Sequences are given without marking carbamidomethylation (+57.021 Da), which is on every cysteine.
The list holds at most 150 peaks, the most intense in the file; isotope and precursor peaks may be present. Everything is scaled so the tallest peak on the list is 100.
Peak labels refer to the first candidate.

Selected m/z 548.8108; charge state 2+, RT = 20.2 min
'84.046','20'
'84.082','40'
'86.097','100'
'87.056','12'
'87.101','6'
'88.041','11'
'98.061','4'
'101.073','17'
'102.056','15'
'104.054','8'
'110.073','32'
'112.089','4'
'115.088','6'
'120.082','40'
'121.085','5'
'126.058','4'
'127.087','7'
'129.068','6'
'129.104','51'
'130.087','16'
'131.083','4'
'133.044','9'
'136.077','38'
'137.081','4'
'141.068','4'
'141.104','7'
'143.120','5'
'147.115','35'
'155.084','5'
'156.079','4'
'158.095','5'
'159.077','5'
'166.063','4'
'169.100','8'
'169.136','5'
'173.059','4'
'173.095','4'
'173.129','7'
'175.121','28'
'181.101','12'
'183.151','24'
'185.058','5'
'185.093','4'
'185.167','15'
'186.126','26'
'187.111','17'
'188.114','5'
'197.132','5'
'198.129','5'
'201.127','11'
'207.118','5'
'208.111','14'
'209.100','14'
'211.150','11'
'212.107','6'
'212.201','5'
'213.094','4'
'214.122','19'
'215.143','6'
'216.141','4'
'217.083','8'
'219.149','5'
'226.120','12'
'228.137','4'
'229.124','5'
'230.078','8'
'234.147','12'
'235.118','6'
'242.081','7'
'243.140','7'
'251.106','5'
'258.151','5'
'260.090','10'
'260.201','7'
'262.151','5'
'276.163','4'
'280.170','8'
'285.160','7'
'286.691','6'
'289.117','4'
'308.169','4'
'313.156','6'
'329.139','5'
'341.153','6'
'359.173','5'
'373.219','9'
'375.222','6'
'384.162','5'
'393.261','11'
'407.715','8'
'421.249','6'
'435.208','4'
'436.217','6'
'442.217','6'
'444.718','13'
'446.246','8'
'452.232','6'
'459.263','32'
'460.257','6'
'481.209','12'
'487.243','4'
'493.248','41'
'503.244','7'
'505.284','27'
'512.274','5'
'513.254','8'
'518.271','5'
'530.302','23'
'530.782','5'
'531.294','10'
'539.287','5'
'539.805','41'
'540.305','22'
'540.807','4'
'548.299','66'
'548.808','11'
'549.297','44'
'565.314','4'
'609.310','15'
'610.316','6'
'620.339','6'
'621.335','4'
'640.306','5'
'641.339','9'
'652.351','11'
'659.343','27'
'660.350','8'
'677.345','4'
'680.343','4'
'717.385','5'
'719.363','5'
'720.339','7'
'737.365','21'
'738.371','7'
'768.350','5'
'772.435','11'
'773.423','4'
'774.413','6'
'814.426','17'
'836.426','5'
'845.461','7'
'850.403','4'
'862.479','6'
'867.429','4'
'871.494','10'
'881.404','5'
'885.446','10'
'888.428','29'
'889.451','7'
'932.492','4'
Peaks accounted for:
* 147.115 = y1
* 234.147 = y2
* 459.263 = y5
* 530.302 = y6
* 659.343 = y7
* 772.435 = y8
* 871.494 = y9
* 226.120 = b2
* 129.104 = y1-H2O
* 130.087 = y1-NH3
* 216.141 = y2-H2O
* 641.339 = y7-H2O
* 208.111 = b2-H2O
* 308.169 = b3-NH3
* 421.249 = b4-NH3
* 620.339 = b6-H2O
* 774.413 = b8-H2O
* 845.461 = b9-H2O
* 932.492 = b10-H2O
* 101.073 = a1
* 198.129 = a2
* 539.805 = precursor-H2O++
* 548.808 = precursor++
* 313.156 = int. PGAS
* 84.046 = immonium E-H2O
* 84.082 = immonium K-NH3
* 86.097 = immonium L/I
* 102.056 = immonium E
* 87.101 = immonium L/I isotope
* 540.305 = precursor-H2O++ isotope
* 540.807 = precursor-H2O++ 2nd isotope
* 660.350 = y7 isotope
Leading candidate: QPVIEAPGASK [99%]
Calculated mass: 1095.5924 Da; Mass error: +13.3 ppm; Explained intensity: 34%; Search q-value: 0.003; Organism: Homo sapiens; Peptide ends: one end was not made by the enzyme

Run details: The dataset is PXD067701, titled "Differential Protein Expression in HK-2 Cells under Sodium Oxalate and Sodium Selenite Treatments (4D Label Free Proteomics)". Origin (species): Homo sapiens. Recorded for this sample: strain: HK-2; material: cells; treatment: sodium oxalate. Digestion of the proteins employed trypsin. Measured on Q Exactive (HCD).